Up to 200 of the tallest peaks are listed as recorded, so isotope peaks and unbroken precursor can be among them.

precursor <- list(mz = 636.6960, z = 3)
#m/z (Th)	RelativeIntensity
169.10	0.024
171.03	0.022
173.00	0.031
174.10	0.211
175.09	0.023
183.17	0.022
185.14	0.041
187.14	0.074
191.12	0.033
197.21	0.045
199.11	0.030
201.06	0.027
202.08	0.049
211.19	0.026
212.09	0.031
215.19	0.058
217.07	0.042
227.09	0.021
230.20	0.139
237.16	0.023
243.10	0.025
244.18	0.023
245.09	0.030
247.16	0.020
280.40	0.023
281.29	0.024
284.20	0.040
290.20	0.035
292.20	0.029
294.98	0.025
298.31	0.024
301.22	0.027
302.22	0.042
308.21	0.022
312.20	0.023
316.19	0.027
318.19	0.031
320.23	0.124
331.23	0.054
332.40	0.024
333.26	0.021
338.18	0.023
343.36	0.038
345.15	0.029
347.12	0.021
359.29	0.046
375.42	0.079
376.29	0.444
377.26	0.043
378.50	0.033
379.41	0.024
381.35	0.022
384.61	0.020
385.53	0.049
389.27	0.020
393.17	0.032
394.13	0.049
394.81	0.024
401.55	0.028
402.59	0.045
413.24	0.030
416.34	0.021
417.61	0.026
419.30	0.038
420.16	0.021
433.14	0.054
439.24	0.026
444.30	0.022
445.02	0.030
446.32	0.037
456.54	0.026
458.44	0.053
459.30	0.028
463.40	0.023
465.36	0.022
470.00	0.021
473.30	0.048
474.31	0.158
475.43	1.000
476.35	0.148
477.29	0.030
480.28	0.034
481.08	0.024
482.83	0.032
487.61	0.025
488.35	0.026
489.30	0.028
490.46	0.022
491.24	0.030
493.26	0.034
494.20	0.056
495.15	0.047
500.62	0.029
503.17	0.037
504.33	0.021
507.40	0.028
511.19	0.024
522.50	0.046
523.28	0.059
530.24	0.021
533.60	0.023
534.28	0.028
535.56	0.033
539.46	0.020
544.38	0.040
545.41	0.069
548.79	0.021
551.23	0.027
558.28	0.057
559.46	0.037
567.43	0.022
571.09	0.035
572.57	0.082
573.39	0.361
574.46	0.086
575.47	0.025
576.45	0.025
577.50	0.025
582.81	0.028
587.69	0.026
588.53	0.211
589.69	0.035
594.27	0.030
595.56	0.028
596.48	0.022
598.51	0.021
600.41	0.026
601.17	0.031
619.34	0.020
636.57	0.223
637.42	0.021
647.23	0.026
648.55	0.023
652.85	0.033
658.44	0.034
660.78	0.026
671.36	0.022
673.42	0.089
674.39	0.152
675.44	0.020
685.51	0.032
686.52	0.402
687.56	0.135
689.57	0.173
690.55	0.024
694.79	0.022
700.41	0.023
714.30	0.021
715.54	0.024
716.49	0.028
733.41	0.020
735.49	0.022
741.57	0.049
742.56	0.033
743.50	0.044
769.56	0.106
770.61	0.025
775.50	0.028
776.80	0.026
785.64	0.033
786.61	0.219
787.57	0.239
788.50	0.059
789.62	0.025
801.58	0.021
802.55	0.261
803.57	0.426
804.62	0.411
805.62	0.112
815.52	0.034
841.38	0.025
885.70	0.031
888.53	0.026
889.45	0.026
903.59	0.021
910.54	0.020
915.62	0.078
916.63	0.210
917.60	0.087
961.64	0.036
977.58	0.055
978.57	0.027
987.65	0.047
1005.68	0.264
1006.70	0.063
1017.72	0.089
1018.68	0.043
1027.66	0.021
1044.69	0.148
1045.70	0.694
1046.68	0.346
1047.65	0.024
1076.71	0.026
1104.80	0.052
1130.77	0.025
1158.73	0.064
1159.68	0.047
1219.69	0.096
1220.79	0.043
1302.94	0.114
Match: [TMT6plex]-DEVITW[Dioxidation]VDTIVK[TMT6plex]
Confidence: probable, 90%
Modifications: a TMT 6/10/11-plex tag on the N-terminus, dioxidation on W6 and a TMT 6/10/11-plex tag on K12; Molecular formula: C81[13C]8H144N16[15N]2O27; Matched intensity: 37%; Protein's organism: Homo sapiens; Order not fixed by the main ion series: D1-E2
Fragment assignments:
475.43  y2
376.29  y1
804.62  y5
686.52  b4
573.39  b3
1005.68  b6
787.57  b5
786.61  y5-18
588.53  y3
689.57  y4
474.31  b2
476.35  y2 M+1
687.56  b4 M+1
805.62  y5 M+1
769.56  b5-18
1219.69  b8
574.46  b3 M+1
1006.70  b6 M+1
788.50  b5 M+1
377.26  y1 M+1
1220.79  b8 M+1
589.69  y3 M+1
770.61  b5-18 M+1
690.55  y4 M+1

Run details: Organism(s): Homo sapiens. Proteins were cut into peptides with trypsin. These are HCD spectra acquired on Orbitrap Fusion. Fragments were measured at unit resolution, so match them within 0.5 m/z.